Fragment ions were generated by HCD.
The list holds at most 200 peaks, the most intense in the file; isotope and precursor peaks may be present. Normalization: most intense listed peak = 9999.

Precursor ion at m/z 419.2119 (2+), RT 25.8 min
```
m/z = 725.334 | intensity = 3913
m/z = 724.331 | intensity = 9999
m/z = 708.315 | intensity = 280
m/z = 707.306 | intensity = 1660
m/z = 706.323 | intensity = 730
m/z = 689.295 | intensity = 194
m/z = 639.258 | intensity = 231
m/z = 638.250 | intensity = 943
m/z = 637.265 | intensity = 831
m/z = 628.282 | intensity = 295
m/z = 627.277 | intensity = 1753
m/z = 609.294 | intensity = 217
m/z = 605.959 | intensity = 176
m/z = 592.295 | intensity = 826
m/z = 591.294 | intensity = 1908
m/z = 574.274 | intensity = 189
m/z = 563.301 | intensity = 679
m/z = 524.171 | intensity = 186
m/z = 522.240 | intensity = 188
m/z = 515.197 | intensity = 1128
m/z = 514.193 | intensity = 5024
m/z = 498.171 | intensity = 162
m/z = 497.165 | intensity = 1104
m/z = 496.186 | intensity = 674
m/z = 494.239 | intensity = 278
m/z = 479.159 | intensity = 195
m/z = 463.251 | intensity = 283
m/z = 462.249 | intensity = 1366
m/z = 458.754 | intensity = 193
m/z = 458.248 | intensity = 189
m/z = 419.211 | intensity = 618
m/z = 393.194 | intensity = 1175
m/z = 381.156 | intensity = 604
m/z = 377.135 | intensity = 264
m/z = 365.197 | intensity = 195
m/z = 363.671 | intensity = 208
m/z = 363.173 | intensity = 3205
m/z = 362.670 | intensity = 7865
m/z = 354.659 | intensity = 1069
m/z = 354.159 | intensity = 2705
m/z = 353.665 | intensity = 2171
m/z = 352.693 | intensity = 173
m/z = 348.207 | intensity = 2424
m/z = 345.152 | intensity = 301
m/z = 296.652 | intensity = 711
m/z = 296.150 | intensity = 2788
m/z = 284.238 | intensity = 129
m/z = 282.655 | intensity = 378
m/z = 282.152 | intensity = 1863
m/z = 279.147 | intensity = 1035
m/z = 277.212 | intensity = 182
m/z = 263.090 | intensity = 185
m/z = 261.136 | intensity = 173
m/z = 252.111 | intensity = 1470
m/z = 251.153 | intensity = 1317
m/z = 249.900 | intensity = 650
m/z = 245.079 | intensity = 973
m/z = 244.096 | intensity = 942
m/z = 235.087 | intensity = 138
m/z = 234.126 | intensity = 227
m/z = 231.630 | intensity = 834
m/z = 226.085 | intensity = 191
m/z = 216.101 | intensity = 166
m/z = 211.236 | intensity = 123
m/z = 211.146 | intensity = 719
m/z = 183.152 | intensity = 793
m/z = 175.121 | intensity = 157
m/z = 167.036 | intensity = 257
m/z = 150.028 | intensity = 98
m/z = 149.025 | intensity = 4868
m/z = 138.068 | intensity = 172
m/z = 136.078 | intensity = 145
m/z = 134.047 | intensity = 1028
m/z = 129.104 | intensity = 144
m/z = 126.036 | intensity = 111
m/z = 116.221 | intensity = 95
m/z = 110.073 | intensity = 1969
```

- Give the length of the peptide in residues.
  7 residues.

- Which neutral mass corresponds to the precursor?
  836.409 Da. Working: subtract the proton mass 1.00728 from the m/z, then multiply by 2.

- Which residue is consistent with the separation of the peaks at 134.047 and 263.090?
  Between the peaks lies a gap of 129.043, matching glutamate (E), for which the residue mass is 129.043.

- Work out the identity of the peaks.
  134.047 -> y1 +D, 263.090 -> y2 +E, 377.135 -> y3 +N, 514.193 -> y4 +H, 627.277 -> y5 +I, 724.331 -> y6 +P, 362.670 -> y6++, 211.146 -> b2 +IP, 352.693 -> b6++, 245.079 -> y2-H2O, 496.186 -> y4-H2O, 497.165 -> y4-NH3, 706.323 -> y6-H2O, 707.306 -> y6-NH3, 353.665 -> y6-H2O++, 354.159 -> y6-NH3++, 183.152 -> a2, 419.211 -> prec++, 216.101 -> internal-NE-CO, 226.085 -> internal-NE-H2O, 244.096 -> internal-NE, 251.153 -> internal-IH, 252.111 -> internal-HN, 348.207 -> internal-PIH, 365.197 -> internal-IHN, 381.156 -> internal-HNE, 462.249 -> internal-PIHN, 494.239 -> internal-IHNE, 591.294 -> internal-PIHNE, 110.073 -> imm H, 354.659 -> y6-NH3++ 13C, 363.173 -> y6++ 13C, 363.671 -> y6++ 13C2, 463.251 -> internal-PIHN 13C, 498.171 -> y4-NH3 13C, 515.197 -> y4 13C, 592.295 -> internal-PIHNE 13C, 628.282 -> y5 13C, 708.315 -> y6-NH3 13C, 725.334 -> y6 13C

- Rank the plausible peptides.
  {"IPIHNED": "98%"}

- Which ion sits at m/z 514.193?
  What appears at m/z 514.193 is y4, namely the last 4 residues (HNED), charge 1+.

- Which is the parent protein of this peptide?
  Protein TFG (TFG, Q92734), residues 24 to 30 (other genes whose proteins hold it: 1).

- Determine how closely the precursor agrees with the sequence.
  m/z calculated: 419.2087. Resulting error: +7.7 ppm.